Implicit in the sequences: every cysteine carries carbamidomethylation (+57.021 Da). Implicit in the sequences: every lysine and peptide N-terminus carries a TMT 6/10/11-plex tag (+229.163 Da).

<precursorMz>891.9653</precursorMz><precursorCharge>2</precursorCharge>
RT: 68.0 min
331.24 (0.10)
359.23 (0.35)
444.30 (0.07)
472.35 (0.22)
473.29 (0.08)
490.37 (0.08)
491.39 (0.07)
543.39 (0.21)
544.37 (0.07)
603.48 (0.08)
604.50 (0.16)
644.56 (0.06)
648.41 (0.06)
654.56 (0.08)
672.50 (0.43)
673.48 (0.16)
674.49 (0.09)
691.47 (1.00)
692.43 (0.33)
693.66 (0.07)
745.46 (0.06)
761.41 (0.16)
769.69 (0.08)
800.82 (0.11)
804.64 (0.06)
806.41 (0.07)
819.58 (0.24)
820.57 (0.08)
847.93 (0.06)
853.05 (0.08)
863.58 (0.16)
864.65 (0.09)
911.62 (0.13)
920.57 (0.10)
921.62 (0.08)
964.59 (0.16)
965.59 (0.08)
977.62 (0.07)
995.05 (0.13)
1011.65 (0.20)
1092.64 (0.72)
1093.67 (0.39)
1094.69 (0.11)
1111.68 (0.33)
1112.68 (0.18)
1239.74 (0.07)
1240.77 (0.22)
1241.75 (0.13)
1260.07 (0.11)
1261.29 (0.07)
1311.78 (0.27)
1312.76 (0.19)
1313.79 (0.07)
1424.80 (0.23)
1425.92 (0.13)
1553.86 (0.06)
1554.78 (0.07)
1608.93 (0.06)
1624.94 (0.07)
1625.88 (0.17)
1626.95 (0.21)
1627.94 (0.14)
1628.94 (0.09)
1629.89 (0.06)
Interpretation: EIAEFTGDFLNAAR (0.99)
Calculated mass: 1781.9151 Da | Matched intensity: 69% | Bond coverage: 10 of 13 | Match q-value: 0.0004 | Protein: Calmodulin (PECAL_4P26370, A0A8J2X0P9) | Protein positions: 4373-4386 | Protein's organism: Pelagomonas calceolata
Annotation: 331.24 is a1, 359.23 is b1, 444.30 is a2, 472.35 is b2, 473.29 is b2+i, 543.39 is b3, 544.37 is y5, 644.56 is a4, 654.56 is b4-H2O, 672.50 is b4, 691.47 is y6, 692.43 is y6+i, 806.41 is y7, 819.58 is b5, 820.57 is b5+i, 863.58 is y8, 864.65 is y8+i, 920.57 is b6, 964.59 is y9, 965.59 is y9+i, 977.62 is b7, 1092.64 is b8, 1093.67 is b8+i, 1111.68 is y10, 1112.68 is y10+i, 1239.74 is b9, 1240.77 is y11, 1241.75 is y11+i, 1311.78 is y12, 1312.76 is y12+i, 1424.80 is y13, 1425.92 is y13+i, 1608.93 is b13

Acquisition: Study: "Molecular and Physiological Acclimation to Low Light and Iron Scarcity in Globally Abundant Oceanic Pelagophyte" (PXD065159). Sample organism: Pelagomonas calceolata. Conditions of this sample: strain: CCMP1756; material: cells; medium: Aquil synthetic seawater; mixed conditions: iron replete, deplete and resupply at high and low light, day and night, plus pooled reference; fraction: 9. Enzyme: trypsin. MS2 spectra: CID, acquired on LTQ Orbitrap Velos. Fragments were measured at unit resolution, so match them within 0.5 m/z.